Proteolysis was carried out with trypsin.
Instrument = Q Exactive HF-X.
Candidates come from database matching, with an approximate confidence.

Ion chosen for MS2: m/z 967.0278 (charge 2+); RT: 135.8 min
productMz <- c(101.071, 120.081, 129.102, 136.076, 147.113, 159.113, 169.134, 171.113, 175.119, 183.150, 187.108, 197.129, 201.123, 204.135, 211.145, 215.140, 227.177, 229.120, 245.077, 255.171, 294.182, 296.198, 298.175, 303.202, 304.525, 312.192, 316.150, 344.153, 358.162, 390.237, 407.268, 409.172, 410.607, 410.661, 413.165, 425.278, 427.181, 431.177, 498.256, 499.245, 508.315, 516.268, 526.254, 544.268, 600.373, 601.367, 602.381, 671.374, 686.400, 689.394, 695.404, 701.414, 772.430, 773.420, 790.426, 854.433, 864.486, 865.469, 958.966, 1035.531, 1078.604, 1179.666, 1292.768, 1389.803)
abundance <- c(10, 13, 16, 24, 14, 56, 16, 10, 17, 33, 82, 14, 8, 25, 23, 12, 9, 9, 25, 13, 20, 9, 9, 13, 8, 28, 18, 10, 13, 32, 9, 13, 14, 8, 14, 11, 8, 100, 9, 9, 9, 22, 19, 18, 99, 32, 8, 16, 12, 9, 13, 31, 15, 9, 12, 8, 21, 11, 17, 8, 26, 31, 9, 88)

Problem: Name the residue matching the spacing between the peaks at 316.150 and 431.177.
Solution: It works out to 115.027, which fits aspartate (D) (residue mass 115.027).

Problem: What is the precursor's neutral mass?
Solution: Multiplying (m/z − 1.00728) by 2 gives a neutral mass of 1932.041 Da.

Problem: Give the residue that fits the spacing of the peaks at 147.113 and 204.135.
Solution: The gap comes to 57.022. The residue that fits is glycine (G), residue mass 57.021.

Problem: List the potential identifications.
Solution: SVEDLPLTITYTPISVGK [99%]

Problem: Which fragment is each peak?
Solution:
| m/z | ion |
|---|---|
| 129.102 | y1-H2O |
| 136.076 | imm. Y |
| 147.113 | y1 |
| 159.113 | a2 |
| 183.150 | internal LP-CO |
| 187.108 | b2 |
| 197.129 | internal LT-H2O |
| 201.123 | internal IS |
| 204.135 | y2 |
| 211.145 | internal LP |
| 215.140 | internal LT |
| 229.120 | internal VE |
| 245.077 | internal ED |
| 294.182 | internal PLT-H2O |
| 298.175 | internal PIS |
| 303.202 | y3 |
| 312.192 | internal PLT |
| 316.150 | b3 |
| 358.162 | internal EDL |
| 390.237 | y4 |
| 413.165 | b4-H2O |
| 425.278 | internal LPLT |
| 431.177 | b4 |
| 516.268 | a5 |
| 526.254 | b5-H2O |
| 544.268 | b5 |
| 600.373 | y6 |
| 686.400 | y13-H2O^2 |
| 695.404 | y13^2 |
| 701.414 | y7 |
| 864.486 | y8 |
| 865.469 | y16-NH3^2 |
| 1078.604 | y10 |
| 1179.666 | y11 |
| 1389.803 | y13 |

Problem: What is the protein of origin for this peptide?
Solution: Lipid scramblase CLPTM1L (DPMN_057495, A0A9D4C0A5, Dreissena polymorpha), residues 223 to 240.

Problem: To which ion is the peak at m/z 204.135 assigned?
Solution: What appears at m/z 204.135 is y2, namely the last 2 residues (GK), charge 1+.